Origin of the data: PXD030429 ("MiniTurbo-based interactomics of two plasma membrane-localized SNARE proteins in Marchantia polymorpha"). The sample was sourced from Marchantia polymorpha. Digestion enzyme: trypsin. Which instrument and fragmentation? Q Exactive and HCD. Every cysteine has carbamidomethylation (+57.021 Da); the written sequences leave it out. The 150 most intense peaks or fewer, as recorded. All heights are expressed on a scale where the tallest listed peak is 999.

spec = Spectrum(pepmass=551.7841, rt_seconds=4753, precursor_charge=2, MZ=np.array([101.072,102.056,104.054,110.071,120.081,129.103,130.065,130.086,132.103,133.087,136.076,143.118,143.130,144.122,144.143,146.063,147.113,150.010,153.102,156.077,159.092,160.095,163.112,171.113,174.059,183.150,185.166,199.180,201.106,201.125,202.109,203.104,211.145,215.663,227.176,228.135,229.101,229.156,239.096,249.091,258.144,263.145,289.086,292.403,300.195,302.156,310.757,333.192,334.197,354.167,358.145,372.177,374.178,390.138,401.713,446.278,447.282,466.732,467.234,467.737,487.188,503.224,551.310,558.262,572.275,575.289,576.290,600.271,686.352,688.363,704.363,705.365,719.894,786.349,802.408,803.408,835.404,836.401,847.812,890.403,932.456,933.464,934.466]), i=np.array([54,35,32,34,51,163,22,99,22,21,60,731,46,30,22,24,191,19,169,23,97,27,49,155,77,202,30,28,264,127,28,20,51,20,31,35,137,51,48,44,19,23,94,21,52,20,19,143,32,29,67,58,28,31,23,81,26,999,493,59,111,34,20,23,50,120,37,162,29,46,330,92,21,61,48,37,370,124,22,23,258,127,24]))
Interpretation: GIPMEELWK (confidence 99%)
Chemical formula: C51H79N11O14S
Monoisotopic mass: 1101.5529 Da
Precursor mass error: +0.7 ppm
Bonds covered: 6 of 8
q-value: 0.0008
Protein's organism: Marchantia polymorpha
Neutral mass: 1101.554 Da
Order not fixed by the main ion series: G1-I2
Explained peaks: 102.056 is immonium E | 104.054 is immonium M | 129.103 is y(1)-H2O | 130.086 is y(1)-NH3 | 143.118 is a(2) | 144.122 is a(2) isotope | 147.113 is y(1) | 153.102 is b(2)-H2O | 159.092 is immonium W | 160.095 is immonium W isotope | 171.113 is b(2) | 183.150 is int IP-CO | 201.106 is int PM-CO | 202.109 is int PM-CO isotope | 211.145 is int IP | 229.101 is int PM | 333.192 is y(2) | 334.197 is y(2) isotope | 354.167 is int EEL-H2O | 358.145 is int PME | 372.177 is int EEL | 446.278 is y(3) | 447.282 is y(3) isotope | 466.732 is y(7)++ | 467.234 is y(7)++ isotope | 467.737 is y(7)++ 2nd isotope | 487.188 is int PMEE | 600.271 is int PMEEL | 686.352 is y(5)-H2O | 704.363 is y(5) | 705.365 is y(5) isotope | 786.349 is int PMEELW | 835.404 is y(6) | 836.401 is y(6) isotope | 932.456 is y(7) | 933.464 is y(7) isotope | 934.466 is y(7) 2nd isotope